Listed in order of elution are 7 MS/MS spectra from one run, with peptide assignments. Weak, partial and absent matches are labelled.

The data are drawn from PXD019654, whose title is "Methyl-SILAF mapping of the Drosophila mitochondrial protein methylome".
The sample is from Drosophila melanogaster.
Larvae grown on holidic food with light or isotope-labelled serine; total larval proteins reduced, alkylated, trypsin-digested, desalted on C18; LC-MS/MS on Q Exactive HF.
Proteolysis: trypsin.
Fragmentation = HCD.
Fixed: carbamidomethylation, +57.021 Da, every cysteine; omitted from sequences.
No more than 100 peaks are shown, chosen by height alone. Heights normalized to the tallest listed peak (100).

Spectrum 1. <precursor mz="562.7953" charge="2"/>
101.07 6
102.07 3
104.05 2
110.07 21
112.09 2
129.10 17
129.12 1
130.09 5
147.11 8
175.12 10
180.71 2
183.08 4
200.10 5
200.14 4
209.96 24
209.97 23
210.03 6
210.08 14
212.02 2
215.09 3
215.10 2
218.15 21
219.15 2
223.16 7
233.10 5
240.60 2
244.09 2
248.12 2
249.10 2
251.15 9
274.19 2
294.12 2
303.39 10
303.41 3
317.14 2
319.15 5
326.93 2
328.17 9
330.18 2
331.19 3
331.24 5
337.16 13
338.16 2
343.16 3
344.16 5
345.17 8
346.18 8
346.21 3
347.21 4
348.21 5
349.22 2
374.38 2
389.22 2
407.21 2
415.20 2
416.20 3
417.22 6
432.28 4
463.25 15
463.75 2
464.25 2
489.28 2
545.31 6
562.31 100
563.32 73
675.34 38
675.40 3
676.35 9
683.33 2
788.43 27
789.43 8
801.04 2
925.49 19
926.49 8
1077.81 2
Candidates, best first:
1. AQHLGENTVR [0.99]
Calculated monoisotopic mass: 1123.5734 Da | Bonds covered: 6 of 9 | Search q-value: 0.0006 | Observed mass: 1123.576 Da
Ions assigned: 175.12 is y1; 274.19 is y2; 489.28 is y4; 675.34 is y6; 788.43 is y7; 925.49 is y8; 463.25 is y8^2; 200.10 is b2; 337.16 is b3; 183.08 is b2-NH3; 319.15 is b3-H2O; 101.07 is imm. Q; 110.07 is imm. H; 112.09 is imm. R-NH3; 129.12 is imm. R; 338.16 is b3+i; 463.75 is y8^2+i; 676.35 is y6+i; 789.43 is y7+i; 926.49 is y8+i

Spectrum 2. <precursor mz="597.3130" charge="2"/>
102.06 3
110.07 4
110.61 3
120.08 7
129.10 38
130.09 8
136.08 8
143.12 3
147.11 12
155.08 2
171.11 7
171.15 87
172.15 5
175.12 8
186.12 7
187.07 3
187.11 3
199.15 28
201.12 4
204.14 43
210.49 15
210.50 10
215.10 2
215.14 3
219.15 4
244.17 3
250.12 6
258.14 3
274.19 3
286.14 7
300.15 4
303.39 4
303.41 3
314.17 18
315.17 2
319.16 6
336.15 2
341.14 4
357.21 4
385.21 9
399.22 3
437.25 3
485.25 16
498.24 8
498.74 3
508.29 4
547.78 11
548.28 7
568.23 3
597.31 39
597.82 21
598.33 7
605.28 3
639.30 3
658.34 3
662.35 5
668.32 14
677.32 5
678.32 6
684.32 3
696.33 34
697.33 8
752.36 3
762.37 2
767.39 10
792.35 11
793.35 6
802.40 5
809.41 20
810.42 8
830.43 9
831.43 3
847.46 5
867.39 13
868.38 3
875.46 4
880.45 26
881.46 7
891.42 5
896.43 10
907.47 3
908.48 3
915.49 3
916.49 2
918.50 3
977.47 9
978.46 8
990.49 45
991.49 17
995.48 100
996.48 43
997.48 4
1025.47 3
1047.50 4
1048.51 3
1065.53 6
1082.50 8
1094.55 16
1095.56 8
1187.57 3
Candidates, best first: no confident match
Observed mass: 1192.611 Da

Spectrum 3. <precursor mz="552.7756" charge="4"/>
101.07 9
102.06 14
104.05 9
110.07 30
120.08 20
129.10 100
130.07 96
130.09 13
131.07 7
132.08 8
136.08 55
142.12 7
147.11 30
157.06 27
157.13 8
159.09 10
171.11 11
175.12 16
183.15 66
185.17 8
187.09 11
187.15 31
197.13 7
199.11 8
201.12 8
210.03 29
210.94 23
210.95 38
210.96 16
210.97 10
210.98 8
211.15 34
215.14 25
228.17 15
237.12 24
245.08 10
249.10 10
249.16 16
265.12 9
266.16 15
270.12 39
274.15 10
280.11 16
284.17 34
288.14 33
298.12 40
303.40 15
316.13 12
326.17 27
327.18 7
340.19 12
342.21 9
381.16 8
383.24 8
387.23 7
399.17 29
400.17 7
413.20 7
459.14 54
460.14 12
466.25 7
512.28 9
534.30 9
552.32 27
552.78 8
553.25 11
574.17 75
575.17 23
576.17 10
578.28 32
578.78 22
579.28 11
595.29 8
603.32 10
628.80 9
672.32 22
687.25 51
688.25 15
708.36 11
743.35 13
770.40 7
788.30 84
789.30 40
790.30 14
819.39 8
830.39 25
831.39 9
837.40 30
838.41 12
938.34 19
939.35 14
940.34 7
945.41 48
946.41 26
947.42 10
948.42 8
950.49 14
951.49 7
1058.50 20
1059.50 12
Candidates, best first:
1. VKTYTDELTPLDSACEVHK via the M+2 peak [0.99]
Calculated monoisotopic mass: 2205.0623 Da | Bonds covered: 14 of 18 | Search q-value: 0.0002 | Observed mass: 2207.073 Da (M+2 peak)
Ions assigned: 147.11 is y1; 284.17 is y2; 383.24 is y3; 512.28 is y4; 672.32 is y5; 743.35 is y6; 830.39 is y7; 945.41 is y8; 1058.50 is y9; 578.28 is y10^2; 628.80 is y11^2; 228.17 is b2; 708.36 is b6; 837.40 is b7; 950.49 is b8; 129.10 is y1-H2O; 130.09 is y1-NH3; 266.16 is y2-H2O; 211.15 is b2-NH3; 819.39 is b7-H2O; 326.17 is int. PLD; 413.20 is int. PLDS; 102.06 is imm. E; 110.07 is imm. H; 136.08 is imm. Y; 327.18 is int. PLD+i; 578.78 is y10^2+i; 579.28 is y10^2+2i; 831.39 is y7+i; 838.41 is b7+i; 946.41 is y8+i; 947.42 is y8+2i; 948.42 is y8+3i; 951.49 is b8+i; 1059.50 is y9+i

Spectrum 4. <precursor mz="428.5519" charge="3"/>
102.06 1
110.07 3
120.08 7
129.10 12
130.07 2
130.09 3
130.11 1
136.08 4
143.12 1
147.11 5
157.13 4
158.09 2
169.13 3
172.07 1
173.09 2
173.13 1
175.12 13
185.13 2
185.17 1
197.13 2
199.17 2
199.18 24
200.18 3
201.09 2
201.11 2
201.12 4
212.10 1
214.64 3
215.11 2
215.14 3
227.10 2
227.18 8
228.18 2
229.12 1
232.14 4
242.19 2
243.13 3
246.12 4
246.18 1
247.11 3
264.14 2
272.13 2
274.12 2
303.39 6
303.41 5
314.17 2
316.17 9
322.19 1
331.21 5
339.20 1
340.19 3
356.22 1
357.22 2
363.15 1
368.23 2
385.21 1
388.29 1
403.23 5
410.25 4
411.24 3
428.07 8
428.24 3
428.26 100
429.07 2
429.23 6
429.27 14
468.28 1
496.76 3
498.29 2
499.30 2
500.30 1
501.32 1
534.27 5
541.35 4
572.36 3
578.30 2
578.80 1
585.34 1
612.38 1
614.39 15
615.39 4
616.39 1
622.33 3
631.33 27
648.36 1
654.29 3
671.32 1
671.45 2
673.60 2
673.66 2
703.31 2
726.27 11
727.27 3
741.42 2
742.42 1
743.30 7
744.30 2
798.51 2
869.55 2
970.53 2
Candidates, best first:
1. QYSINDLPVGR with a sodium ion in place of a proton (+21.982 Da); the site is not settled [0.90]
Observed mass: 1282.634 Da
Ions assigned: 175.12 is y1; 232.14 is y2; 331.21 is y3; 214.64 is y4^2; 541.35 is y5; 496.76 is y9^2; 578.30 is y10^2; 743.30 is b6; 158.09 is y1-NH3; 215.11 is y2-NH3; 410.25 is y4-H2O; 411.24 is y4-NH3; 274.12 is b2-H2O; 726.27 is b6-NH3; 264.14 is a2; 136.08 is imm. Y; 578.80 is y10^2+i; 727.27 is b6-NH3+i; 744.30 is b6+i

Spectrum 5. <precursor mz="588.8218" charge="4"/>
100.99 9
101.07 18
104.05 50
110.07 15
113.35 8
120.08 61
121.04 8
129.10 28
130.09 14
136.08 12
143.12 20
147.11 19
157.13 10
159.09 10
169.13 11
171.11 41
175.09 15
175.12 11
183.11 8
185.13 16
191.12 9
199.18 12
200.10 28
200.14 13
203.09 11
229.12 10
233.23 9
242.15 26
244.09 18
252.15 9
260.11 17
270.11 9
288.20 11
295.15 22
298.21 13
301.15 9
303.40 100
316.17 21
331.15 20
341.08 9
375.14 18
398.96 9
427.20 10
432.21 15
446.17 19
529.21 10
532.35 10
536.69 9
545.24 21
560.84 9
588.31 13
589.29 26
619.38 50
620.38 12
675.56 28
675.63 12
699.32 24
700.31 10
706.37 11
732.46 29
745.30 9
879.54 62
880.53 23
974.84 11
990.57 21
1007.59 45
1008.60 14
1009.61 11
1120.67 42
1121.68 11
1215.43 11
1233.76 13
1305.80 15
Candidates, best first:
1. VAMQDATAQMALLQFISSGLKK via the M+1 peak [0.90]
Calculated monoisotopic mass: 2350.2389 Da | Bonds covered: 10 of 21 | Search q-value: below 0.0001 | Observed mass: 2351.258 Da (M+1 peak)
Ions assigned: 147.11 is y1; 532.35 is y5; 619.38 is y6; 732.46 is y7; 879.54 is y8; 1007.59 is y9; 1120.67 is y10; 560.84 is y10^2; 1233.76 is y11; 171.11 is b2; 545.24 is b5; 129.10 is y1-H2O; 130.09 is y1-NH3; 990.57 is y9-NH3; 699.32 is b7-H2O; 143.12 is a2; 157.13 is int. AL-CO; 175.09 is int. AM-CO; 185.13 is int. AL; 200.10 is int. AQ; 203.09 is int. AM; 242.15 is int. LQ; 244.09 is int. QD; 260.11 is int. MQ; 298.21 is int. ALL; 301.15 is int. TAQ; 316.17 is int. MAL; 331.15 is int. AMQ; 375.14 is int. MQD; 446.17 is int. AMQD; 101.07 is imm. Q; 104.05 is imm. M; 120.08 is imm. F; 620.38 is y6+i; 700.31 is b7-H2O+i; 880.53 is y8+i; 1008.60 is y9+i; 1009.61 is y9+2i; 1121.68 is y10+i

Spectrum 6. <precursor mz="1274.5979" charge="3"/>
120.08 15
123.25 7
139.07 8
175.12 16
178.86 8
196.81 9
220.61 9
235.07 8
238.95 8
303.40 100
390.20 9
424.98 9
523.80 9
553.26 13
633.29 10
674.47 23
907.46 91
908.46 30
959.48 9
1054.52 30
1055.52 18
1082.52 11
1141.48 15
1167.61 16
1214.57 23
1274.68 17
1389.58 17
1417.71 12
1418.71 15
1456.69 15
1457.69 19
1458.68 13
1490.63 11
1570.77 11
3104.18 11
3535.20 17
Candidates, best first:
1. HLANMMGADAETFTQEDIDEAISYLFPSGLYDQK via the M+1 peak [0.90]
Calculated monoisotopic mass: 3819.7284 Da | Bonds covered: 7 of 33 | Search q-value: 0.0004 | Observed mass: 3820.772 Da (M+1 peak)
Ions assigned: 390.20 is y3; 553.26 is y4; 907.46 is y8; 1054.52 is y9; 1167.61 is y10; 1417.71 is y12; 1141.48 is b11; 633.29 is int. PSGLYD; 120.08 is imm. F; 908.46 is y8+i; 1055.52 is y9+i; 1418.71 is y12+i

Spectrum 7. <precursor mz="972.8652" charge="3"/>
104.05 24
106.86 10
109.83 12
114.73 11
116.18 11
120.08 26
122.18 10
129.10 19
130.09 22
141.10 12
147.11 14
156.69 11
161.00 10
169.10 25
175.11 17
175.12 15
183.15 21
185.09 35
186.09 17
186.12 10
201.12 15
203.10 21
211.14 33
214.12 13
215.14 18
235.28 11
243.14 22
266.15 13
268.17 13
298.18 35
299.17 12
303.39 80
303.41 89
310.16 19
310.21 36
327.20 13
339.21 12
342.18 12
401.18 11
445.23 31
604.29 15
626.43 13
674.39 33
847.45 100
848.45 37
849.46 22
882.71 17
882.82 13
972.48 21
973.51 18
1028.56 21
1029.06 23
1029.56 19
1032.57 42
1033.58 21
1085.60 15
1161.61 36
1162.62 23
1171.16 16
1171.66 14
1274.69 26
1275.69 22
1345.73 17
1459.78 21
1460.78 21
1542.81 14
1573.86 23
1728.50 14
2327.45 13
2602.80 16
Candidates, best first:
1. TTIEMGLLAANNILNAIEGKPMIRPAY via the M+2 peak [0.85]
Calculated monoisotopic mass: 2913.5456 Da | Bonds covered: 9 of 26 | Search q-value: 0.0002 | Observed mass: 2915.574 Da (M+2 peak)
Ions assigned: 847.45 is y7; 1032.57 is y9; 1161.61 is y10; 1274.69 is y11; 1345.73 is y12; 1459.78 is y13; 1028.56 is y19^2; 203.10 is b2; 445.23 is b4; 185.09 is b2-H2O; 298.18 is b3-H2O; 175.11 is a2; 299.17 is int. LNA; 342.18 is int. NNI; 104.05 is imm. M; 848.45 is y7+i; 849.46 is y7+2i; 1029.06 is y19^2+i; 1029.56 is y19^2+2i; 1033.58 is y9+i; 1162.62 is y10+i; 1275.69 is y11+i; 1460.78 is y13+i